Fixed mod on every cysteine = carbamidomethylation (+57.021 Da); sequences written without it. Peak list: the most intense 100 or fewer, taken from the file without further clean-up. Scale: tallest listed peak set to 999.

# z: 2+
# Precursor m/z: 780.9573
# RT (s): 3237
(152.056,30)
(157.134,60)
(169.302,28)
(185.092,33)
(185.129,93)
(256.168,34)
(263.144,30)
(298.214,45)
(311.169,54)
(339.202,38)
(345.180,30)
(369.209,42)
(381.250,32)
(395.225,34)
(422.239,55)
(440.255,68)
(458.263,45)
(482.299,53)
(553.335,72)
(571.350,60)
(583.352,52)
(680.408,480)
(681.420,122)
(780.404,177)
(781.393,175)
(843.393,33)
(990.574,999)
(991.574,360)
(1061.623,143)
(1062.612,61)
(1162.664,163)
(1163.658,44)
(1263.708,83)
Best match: AILTTAPNVPPPITR
Certainty: 99%
Competing matches: none in contention
PTMs: none
Elemental formula: C71H121N19O20
Share of listed intensity explained: 72%
Cleavages seen: 7 of 14
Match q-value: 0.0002
Protein's organism: Aspergillus oryzae
Observed mass: 1559.900 Da
Marked peaks:
* 157.134 = a2
* 185.129 = b2
* 298.214 = b3
* 381.250 = b4-H2O
* 482.299 = b5-H2O
* 553.335 = b6-H2O
* 571.350 = b6
* 583.352 = y5
* 680.408 = y6
* 990.574 = y9
* 991.574 = y9 M+1
* 1061.623 = y10
* 1162.664 = y11
* 1163.658 = y11 M+1
* 1263.708 = y12

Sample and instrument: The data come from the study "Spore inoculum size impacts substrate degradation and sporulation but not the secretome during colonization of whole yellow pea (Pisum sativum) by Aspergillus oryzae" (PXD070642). The study covers Lathyrus oleraceus and Aspergillus oryzae RIB40. Recorded for this sample: material: aqueous extract of colonized pea; time: 7 days; medium: whole yellow pea (solid-state fermentation). Enzymatic digestion was performed using trypsin. Instrument used: Orbitrap Exploris 480.